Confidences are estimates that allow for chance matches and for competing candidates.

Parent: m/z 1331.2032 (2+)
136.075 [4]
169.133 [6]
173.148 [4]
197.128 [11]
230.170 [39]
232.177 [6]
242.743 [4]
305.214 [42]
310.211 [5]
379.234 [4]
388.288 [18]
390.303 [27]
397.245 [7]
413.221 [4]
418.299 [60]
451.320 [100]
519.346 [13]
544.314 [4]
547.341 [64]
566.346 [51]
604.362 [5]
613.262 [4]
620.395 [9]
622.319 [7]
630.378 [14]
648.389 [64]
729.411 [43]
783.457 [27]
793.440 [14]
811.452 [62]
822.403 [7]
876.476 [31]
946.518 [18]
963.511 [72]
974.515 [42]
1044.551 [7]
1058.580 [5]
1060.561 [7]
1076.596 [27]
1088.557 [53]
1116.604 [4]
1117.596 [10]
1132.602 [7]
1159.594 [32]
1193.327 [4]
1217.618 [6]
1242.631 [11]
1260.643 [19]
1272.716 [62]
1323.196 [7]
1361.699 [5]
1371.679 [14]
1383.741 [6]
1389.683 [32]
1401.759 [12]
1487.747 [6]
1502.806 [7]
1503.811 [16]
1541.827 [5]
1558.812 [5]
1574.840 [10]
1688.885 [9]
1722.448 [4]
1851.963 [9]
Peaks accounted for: 451.320 (y1); 566.346 (y2); 729.411 (y3); 876.476 (y4); 963.511 (y5); 1076.596 (y6); 1272.716 (y8); 1401.759 (y9); 1502.806 (y10); 418.299 (b1); 547.341 (b2); 648.389 (b3); 811.452 (b4); 974.515 (b5); 1088.557 (b6); 1159.594 (b7); 1260.643 (b8); 1389.683 (b9); 1058.580 (y6-H2O); 1383.741 (y9-H2O); 630.378 (b3-H2O); 793.440 (b4-H2O); 1242.631 (b8-H2O); 1371.679 (b9-H2O); 390.303 (a1); 519.346 (a2); 620.395 (a3); 783.457 (a4); 946.518 (a5); 1060.561 (a6); 1361.699 (a9); 169.133 (internal PV-CO); 197.128 (internal PV); 310.211 (internal PVI); 397.245 (internal PVIS); 544.314 (internal PVISF); 136.075 (imm(Y)); 305.214 (intact tag)
Candidate sequences:
1. [+304.2071]-LETYYNATEPVISFYDK[+304.2071] | 99%
PTMs: a TMTpro tag on the N-terminus and a TMTpro tag on K17; Formula: C112[13C]14H187N21[15N]4O37; Share of listed intensity explained: 84%; Protein: Adenylate kinase isoenzyme 1 (Ak1, Q9R0Y5); Position in protein: 150-166; Measured neutral mass: 2660.392 Da; Stretches of unproven order: P10-V11

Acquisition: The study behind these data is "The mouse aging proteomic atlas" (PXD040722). Sample origin: Mus musculus. Sample conditions: strain: C57BL/6J; genotype: wild type; mixed in run: ages 6, 15, 24 and 30 months. Digestion: trypsin. Acquisition instrument: Orbitrap Fusion Lumos.